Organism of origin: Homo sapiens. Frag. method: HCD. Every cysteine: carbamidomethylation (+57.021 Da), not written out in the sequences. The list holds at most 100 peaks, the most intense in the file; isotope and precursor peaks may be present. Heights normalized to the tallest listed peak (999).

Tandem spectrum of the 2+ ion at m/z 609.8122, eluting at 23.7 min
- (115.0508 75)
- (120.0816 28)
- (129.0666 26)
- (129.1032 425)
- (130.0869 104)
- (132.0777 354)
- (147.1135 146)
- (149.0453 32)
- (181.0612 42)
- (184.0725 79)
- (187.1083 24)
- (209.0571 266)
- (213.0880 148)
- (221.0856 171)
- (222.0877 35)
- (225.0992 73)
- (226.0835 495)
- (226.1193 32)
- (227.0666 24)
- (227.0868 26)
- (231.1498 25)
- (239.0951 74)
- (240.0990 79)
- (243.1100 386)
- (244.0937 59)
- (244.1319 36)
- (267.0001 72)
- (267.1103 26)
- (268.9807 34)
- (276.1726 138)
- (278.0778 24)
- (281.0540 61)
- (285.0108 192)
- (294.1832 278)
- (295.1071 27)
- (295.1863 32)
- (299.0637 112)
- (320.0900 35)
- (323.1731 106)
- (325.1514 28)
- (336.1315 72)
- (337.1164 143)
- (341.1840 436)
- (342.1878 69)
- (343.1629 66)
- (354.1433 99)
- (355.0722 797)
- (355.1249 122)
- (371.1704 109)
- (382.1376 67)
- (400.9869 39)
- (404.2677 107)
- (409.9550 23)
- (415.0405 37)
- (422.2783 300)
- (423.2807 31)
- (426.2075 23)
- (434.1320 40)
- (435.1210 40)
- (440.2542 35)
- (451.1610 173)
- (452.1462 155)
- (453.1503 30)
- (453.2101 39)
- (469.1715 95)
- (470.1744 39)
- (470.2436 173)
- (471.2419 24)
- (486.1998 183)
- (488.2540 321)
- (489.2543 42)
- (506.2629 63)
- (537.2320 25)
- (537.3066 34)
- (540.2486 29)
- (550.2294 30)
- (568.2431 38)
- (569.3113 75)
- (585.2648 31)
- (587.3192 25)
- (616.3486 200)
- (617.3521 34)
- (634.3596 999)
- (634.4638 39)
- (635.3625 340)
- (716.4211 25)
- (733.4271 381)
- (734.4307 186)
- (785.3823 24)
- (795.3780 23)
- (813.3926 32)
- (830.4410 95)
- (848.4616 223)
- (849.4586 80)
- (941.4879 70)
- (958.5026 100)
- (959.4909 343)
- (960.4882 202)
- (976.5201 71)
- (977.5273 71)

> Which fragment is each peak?
  147.1135 y1
  294.1832 y2
  422.2783 y3
  537.3066 y4
  634.3596 y5
  733.4271 y6
  848.4616 y7
  976.5201 y8
  243.1100 b2
  371.1704 b3
  486.1998 b4
  585.2648 b5
  129.1032 y1-H2O
  130.0869 y1-NH3
  276.1726 y2-H2O
  404.2677 y3-H2O
  616.3486 y5-H2O
  830.4410 y7-H2O
  958.5026 y8-H2O
  959.4909 y8-NH3
  225.0992 b2-H2O
  226.0835 b2-NH3
  354.1433 b3-NH3
  469.1715 b4-NH3
  568.2431 b5-NH3
  213.0880 int. PD
  244.0937 int. QD
  244.1319 int. DK
  341.1840 int. PDK
  343.1629 int. QDV
  440.2542 int. VPDK
  488.2540 int. PDKF
  120.0816 imm F
  227.0868 b2-NH3 iso1
  295.1863 y2 iso1
  342.1878 int. PDK iso1
  423.2807 y3 iso1
  470.1744 b4-NH3 iso1
  489.2543 int. PDKF iso1
  617.3521 y5-H2O iso1
  635.3625 y5 iso1
  734.4307 y6 iso1
  849.4586 y7 iso1
  960.4882 y8-NH3 iso1
  977.5273 y8 iso1

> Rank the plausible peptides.
NQQDVPDKFK
Chance of being right: 99%

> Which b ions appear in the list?
b2, b3, b4 and b5.

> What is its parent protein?
Translation initiation factor eIF2B subunit alpha (EIF2B1, Q14232), residues 242 to 251.